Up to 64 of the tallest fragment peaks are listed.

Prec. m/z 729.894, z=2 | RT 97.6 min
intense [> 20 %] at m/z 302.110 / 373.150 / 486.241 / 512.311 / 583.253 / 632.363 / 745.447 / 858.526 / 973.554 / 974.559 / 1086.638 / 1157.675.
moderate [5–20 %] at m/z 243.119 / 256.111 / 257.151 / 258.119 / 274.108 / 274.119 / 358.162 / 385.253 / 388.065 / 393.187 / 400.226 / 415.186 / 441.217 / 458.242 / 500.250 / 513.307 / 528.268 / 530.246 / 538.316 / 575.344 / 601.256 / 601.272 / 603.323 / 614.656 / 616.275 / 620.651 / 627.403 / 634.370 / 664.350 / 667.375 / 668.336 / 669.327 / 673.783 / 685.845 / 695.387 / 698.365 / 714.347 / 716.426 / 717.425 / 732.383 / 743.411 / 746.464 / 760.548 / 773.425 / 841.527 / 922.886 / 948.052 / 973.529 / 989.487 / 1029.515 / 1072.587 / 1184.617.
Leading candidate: DWAIDIIGEIVSK (99%)
Theoretical neutral mass: 1457.7766 Da | Bonds covered: 7 of 12 | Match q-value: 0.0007 | Residues the ladder does not order: D1-W2, E9-K13
Peak annotations: a2 (274.119) | b2 (302.110) | b3 (373.150) | a4 (458.242) | b4 (486.241) | y5 (575.344) | b5-H2O (583.253) | b5 (601.256) | y6 (632.363) | b6 (714.347) | y7 (745.447) | y8 (858.526) | y9 (973.554) | y9 iso1 (974.559) | y10 (1086.638) | y11 (1157.675)

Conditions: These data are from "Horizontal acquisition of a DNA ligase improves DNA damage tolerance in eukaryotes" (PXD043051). Material from Adineta vaga was analysed. Bdelloid rotifer Adineta vaga was exposed to X-ray radiation and its soluble proteome was compared with non-irradiated animals at several times after irradiation. The aim was to find proteins induced by ionizing radiation, such as a horizontally acquired DNA ligase. Sample conditions: material: whole animal soluble protein extract. Digest: trypsin. Source instrument: timsTOF Pro.